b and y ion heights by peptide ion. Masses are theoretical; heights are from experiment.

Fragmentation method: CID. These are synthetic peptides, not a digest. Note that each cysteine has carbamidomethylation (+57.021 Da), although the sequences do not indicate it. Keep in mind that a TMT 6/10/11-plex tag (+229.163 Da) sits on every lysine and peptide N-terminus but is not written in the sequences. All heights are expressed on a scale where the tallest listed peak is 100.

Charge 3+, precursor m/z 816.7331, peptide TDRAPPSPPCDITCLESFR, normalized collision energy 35
269.635 4 y4^2+
301.677 4 b3^2+
322.187 4 y2
331.218 8 b1
337.195 6 b4^2+
385.722 12 b5^2+
409.219 17 y3
434.248 4 b6^2+
446.245 23 b2
456.716 4 y7^2+
477.764 27 b7^2+
513.258 6 y8^2+
526.290 15 b8^2+
538.262 12 y4
570.771 13 y9^2+
574.817 12 b9^2+
602.346 21 b3
650.787 2 y10^2+
651.346 15 y5
654.832 12 b10^2+
673.383 31 b4
699.313 25 y11^2+
712.346 100 b11^2+
747.839 81 y12^2+
768.888 29 b12^2+
770.436 10 b5
791.355 15 y13^2+
867.489 42 b6
888.408 40 y15^2+
899.427 21 b14^2+
912.424 25 y7
923.927 8 y16^2+
954.521 35 b7
955.969 17 b15^2+
1001.977 44 y17^2+
1020.490 44 b16^2+
1025.508 56 y8
1051.573 4 b8
1059.491 12 y18^2+
1064.006 12 b17^2+
1137.540 37 b18^2+
1140.535 10 y9
1148.626 4 b9
1300.566 6 y10
1397.619 19 y11
1494.672 12 y12
1581.704 2 y13
1678.756 2 y14

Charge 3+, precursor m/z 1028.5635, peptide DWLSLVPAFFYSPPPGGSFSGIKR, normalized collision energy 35
345.197 3 b1
531.276 6 b2
532.377 2 y2
617.859 16 y10^2+
644.361 9 b3
645.461 2 y3
666.385 22 y11^2+
702.482 2 y4
714.912 73 y12^2+
731.393 7 b4
758.428 16 y13^2+
789.514 1 y5
839.959 9 y14^2+
844.477 24 b5
913.494 5 y15^2+
936.583 2 y6
943.545 100 b6
987.028 4 y16^2+
1071.073 35 y18^2+
1080.636 2 y8
1111.635 9 b8
1120.607 13 y19^2+
1137.658 4 y9
1177.149 5 y20^2+
1220.665 13 y21^2+
1234.711 18 y10
1258.703 10 b9
1277.207 8 y22^2+
1331.763 32 y11
1370.247 9 y23^2+
1405.772 7 b10
1428.816 60 y12
1455.286 3 b23^2+
1515.848 16 y13
1568.835 8 b11
1655.867 23 b12
1678.911 5 y14
1825.980 3 y15

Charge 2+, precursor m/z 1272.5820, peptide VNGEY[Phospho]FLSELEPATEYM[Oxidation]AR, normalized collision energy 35
393.191 3 y3
443.282 4 b2
500.303 4 b3
556.255 12 y4
629.346 9 b4
685.297 6 y5
786.345 3 y6
836.898 2 y14^2+
857.382 5 y7
872.375 20 b5
954.435 100 y8
958.413 1 y15^2+
1019.444 24 b6
1022.934 2 y16^2+
1051.445 4 y17^2+
1083.478 20 y9
1108.466 4 y18^2+
1132.528 43 b7
1196.562 26 y10
1219.560 30 b8
1325.604 9 y11
1348.602 27 b9
1412.636 20 y12
1461.686 29 b10
1525.720 5 y13
1590.729 90 b11
1672.789 3 y14
1758.819 7 b13
1859.867 2 b14
1915.818 5 y15
1988.909 4 b15

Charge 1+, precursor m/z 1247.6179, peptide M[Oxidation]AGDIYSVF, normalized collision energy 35
377.206 2 b1
448.243 2 b2
505.264 2 b3
620.291 54 b4
733.375 40 b5
871.420 1 y8
896.439 60 b6
983.471 56 b7
1082.539 100 b8

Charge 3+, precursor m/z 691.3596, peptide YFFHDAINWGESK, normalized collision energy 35
376.276 10 y1
393.234 2 b1
412.718 6 b4^2+
463.308 30 y2
470.232 54 b5^2+
475.251 2 y6^2+
505.750 100 b6^2+
540.302 8 b2
562.292 45 b7^2+
592.350 19 y3
619.314 100 b8^2+
624.825 1 y9^2+
649.372 77 y4
712.353 47 b9^2+
740.864 18 b10^2+
766.888 1 y11^2+
805.385 32 b11^2+
824.429 7 b4
835.451 34 y5
840.423 5 y12^2+
848.901 11 b12^2+
939.456 5 b5
949.494 36 y6
1010.493 4 b6
1062.578 5 y7
1123.577 6 b7
1133.615 2 y8
1237.620 2 b8

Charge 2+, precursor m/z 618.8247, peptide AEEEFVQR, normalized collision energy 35
175.119 5 y1
301.207 17 b1
303.178 5 y2
402.246 14 y3
430.250 38 b2
549.314 75 y4
559.292 50 b3
678.357 44 y5
688.335 100 b4
807.400 50 y6
835.404 100 b5
934.472 74 b6
936.442 29 y7
1062.531 52 b7